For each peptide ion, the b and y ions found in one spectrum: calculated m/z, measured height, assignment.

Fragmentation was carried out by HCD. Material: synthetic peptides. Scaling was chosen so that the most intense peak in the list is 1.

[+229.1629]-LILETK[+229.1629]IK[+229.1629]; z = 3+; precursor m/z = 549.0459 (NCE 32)
343.254 | 0.64 b1 / 376.276 | 0.40 y1 / 456.338 | 0.40 b2 / 474.336 | 0.84 y4++ / 489.360 | 0.21 y2 / 538.858 | 0.25 y5++ /
569.422 | 0.20 b3 / 578.889 | 0.21 b6++ / 595.400 | 0.68 y6++ / 635.431 | 0.36 b7++ / 651.942 | 1.00 y7++ / 698.465 | 0.39 b4

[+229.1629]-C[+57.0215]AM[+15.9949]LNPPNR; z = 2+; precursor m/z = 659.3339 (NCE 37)
175.119 | 1.00 y1 / 386.215 | 0.10 y3 / 390.201 | 0.37 b1 / 461.238 | 0.28 b2 / 483.267 | 0.60 y4 / 597.310 | 0.11 y5 /
608.273 | 0.13 b3 / 710.394 | 0.11 y6 / 721.357 | 0.05 b4 / 835.400 | 0.16 b5 / 928.467 | 0.04 y8 / 1143.549 | 0.14 b8

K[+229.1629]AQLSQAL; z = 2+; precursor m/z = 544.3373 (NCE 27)
132.102 | 0.06 y1 / 203.139 | 0.15 y2 / 331.198 | 0.10 y3 / 335.726 | 0.21 b4++ / 379.242 | 0.21 b5++ / 418.230 | 0.05 y4 /
429.302 | 0.11 b2 / 443.271 | 0.38 b6++ / 478.790 | 1.00 b7++ / 557.361 | 0.40 b3 / 670.445 | 0.32 b4 / 757.477 | 0.27 b5 /
885.536 | 0.12 b6

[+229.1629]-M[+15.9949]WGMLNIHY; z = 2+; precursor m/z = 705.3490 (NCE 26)
319.140 | 0.77 y2 / 377.206 | 0.05 b1 / 432.224 | 0.07 y3 / 614.812 | 0.66 b8++ / 620.306 | 0.02 b3 / 659.351 | 0.05 y5 /
751.347 | 0.18 b4 / 864.431 | 0.14 b5 / 978.474 | 0.64 b6 / 1033.492 | 0.05 y8 / 1091.558 | 1.00 b7